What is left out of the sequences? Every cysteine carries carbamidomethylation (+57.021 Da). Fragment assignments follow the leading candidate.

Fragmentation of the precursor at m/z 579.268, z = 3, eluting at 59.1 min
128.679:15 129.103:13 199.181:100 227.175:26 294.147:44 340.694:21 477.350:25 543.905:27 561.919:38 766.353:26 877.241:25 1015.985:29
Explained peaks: {"y2": 294.147, "b2": 227.175, "y1-18": 129.103, "a2": 199.181}
What it could be:
1. IIEHM[+15.9949]NAHHVEDM[+15.9949]K (60%)
Observed mass: 1734.782 Da

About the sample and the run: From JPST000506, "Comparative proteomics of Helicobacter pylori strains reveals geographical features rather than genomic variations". Recorded for this sample: organism: Helicobacter pylori. The protease here was trypsin.